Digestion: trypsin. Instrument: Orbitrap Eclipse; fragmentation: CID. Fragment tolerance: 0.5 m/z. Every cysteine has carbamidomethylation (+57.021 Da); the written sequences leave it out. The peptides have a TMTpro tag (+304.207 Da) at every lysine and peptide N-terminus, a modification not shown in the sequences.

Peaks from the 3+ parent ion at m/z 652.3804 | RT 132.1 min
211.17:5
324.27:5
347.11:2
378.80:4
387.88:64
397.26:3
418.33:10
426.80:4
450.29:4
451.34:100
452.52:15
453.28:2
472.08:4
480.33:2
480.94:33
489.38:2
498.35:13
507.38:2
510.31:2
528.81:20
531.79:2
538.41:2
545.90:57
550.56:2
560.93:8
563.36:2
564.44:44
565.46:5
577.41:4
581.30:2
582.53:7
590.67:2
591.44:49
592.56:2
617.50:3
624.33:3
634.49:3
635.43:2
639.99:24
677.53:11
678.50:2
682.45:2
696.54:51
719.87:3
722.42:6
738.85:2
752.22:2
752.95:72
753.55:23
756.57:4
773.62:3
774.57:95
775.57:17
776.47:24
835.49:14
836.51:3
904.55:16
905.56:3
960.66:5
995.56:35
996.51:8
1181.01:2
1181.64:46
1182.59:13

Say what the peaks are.
y4^2: 387.88
b5^2: 418.33
y1: 451.34
y1 M+1: 452.52
y5^2: 480.94
b6^2: 498.35
b2: 507.38
y6^2: 560.93
y2: 564.44
y2 M+1: 565.46
b7-H2O^2: 582.53
b7^2: 591.44
y7^2: 617.50
b8^2: 639.99
y3: 677.53
y3 M+1: 678.50
b9^2: 696.54
b4: 722.42
b10^2: 752.95
y4-H2O: 756.57
y4: 774.57
b5: 835.49
b5 M+1: 836.51
y5: 960.66
b6: 995.56
b6 M+1: 996.51
b7: 1181.64
b7 M+1: 1182.59

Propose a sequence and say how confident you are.
TTSQLCWPLLK
How sure: secure
Alternative assignments: none found

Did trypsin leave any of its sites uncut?
Zero missed sites.

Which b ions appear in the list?
b2, b4, b5, b6, b7, b8, b9 and b10.

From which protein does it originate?
Exportin-5 (XPO5, Q9HAV4), residues 1047 to 1057.